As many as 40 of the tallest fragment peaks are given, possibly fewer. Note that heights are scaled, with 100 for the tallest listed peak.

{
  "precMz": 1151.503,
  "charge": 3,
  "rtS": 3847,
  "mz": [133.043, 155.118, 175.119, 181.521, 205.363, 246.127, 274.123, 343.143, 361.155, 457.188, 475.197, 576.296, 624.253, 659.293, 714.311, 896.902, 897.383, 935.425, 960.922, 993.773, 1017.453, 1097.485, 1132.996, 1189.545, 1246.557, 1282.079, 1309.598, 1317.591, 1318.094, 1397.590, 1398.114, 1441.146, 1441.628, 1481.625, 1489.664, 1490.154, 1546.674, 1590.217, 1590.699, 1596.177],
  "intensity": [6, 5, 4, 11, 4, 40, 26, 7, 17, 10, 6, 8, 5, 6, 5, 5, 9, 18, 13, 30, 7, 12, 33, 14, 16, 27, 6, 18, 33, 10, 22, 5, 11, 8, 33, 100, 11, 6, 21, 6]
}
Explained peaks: 175.119 y1, 576.296 y4, 935.425 y7, 896.902 y14^2+, 960.922 y15^2+, 1017.453 y16^2+, 1097.485 y17^2+, 1132.996 y18^2+, 1189.545 y19^2+, 1246.557 y20^2+, 1282.079 y21^2+, 1317.591 y22^2+, 1397.590 y23^2+, 1441.146 y24^2+, 1489.664 y25^2+, 1546.674 y26^2+, 1590.217 y27^2+, 274.123 b2, 361.155 b3, 475.197 b4, 659.293 b6, 343.143 b3-H2O, 457.188 b4-H2O, 133.043 a1, 246.127 a2, 1318.094 y22^2+ 13C, 1490.154 y25^2+ 13C
Candidates, best first:
#1 C[Carbamidomethyl]LSNPSC[Carbamidomethyl]AANIAC[Carbamidomethyl]LQTC[Carbamidomethyl]NNRPDETEC[Carbamidomethyl]QIR - 99%
Molecular formula: C134H222N46O51S5
Matched intensity: 77%

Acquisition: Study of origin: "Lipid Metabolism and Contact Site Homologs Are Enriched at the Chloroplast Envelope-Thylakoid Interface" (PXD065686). This one is from Lathyrus oleraceus. Conditions of this sample: material: chloroplast membrane fraction; extract: sucrose gradient membrane fraction, in-gel tryptic digest. The peptides come from proteins digested with trypsin. Recorded on Orbitrap Eclipse.